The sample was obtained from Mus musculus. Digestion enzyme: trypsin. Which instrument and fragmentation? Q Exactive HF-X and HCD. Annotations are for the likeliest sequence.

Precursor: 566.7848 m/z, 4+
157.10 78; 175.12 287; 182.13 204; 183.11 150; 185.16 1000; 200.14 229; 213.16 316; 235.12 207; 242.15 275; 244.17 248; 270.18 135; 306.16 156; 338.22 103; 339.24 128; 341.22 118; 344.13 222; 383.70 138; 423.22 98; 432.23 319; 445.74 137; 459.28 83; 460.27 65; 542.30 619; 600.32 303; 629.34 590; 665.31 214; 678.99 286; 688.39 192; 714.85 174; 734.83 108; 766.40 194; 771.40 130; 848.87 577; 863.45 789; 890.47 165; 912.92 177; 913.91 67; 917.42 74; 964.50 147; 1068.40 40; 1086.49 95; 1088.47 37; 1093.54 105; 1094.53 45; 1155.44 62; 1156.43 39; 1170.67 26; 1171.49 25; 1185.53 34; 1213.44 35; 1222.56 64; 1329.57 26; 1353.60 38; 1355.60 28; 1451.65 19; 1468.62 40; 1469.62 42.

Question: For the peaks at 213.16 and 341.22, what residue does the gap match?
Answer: The difference is 128.06, which corresponds to glutamine (Q), residue mass 128.06.

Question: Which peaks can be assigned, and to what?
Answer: 175.12 y1 | 185.16 a2 | 213.16 b2 | 235.12 int(PH) | 242.15 int(LQ) | 341.22 b3 | 344.13 int(PMD) | 383.70 y7^2 | 423.22 y8-18^2 | 432.23 y8^2 | 542.30 y5 | 629.34 y6 | 734.83 y13^2 | 766.40 y7 | 848.87 y15^2 | 863.45 y8 | 912.92 y16^2 | 964.50 y9 | 1093.54 y10

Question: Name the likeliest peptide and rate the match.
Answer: VLQVKPMDMEETPHSPQAAR (firm)

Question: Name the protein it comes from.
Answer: RNA-binding protein 33 (Rbm33, Q9CXK9), residues 988 to 1007.